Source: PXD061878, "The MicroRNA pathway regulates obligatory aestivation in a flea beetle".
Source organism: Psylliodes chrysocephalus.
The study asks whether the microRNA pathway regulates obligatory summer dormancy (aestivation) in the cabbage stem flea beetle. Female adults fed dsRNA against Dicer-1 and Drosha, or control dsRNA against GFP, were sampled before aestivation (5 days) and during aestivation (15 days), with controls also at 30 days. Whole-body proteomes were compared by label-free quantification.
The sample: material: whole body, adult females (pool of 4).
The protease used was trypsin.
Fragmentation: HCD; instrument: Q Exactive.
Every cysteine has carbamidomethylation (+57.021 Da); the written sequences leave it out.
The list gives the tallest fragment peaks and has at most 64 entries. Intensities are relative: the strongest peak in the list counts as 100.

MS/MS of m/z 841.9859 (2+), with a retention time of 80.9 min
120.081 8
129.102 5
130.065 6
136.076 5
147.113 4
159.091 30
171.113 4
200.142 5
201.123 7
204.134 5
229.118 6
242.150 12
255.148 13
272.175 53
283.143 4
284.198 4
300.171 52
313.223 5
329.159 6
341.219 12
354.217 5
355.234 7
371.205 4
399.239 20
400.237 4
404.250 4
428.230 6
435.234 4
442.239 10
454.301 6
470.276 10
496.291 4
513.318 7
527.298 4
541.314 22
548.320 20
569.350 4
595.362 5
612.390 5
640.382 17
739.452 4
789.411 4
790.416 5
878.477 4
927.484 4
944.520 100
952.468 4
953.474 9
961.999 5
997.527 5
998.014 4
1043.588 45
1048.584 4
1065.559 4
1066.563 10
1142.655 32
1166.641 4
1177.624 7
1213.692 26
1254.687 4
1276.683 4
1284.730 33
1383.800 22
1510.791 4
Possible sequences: {"WLVAAVVPIADIYPR": 0.99}
Modifications: none; Error: +1.0 ppm; Backbone bonds with an ion: 9 of 14; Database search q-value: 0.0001; Precursor neutral mass: 1681.957 Da; Stretches of unproven order: W1-L2, P8-D11, P14-R15
Peak labels: y2 (272.175), y3 (435.234), y4 (548.320), y8 (944.520), y9 (1043.588), y10 (1142.655), y11 (1213.692), y12 (1284.730), y13 (1383.800), b2 (300.171), b3 (399.239), b4 (470.276), b5 (541.314), b6 (640.382), b7 (739.452), y2-NH3 (255.148), a5 (513.318), a6 (612.390), internal VA (171.113), internal DI-CO (201.123), internal DI (229.118), internal VAA (242.150), internal LVA (284.198), internal VAAV (341.219), internal LVAA (355.234), Y immonium (136.076), W immonium (159.091)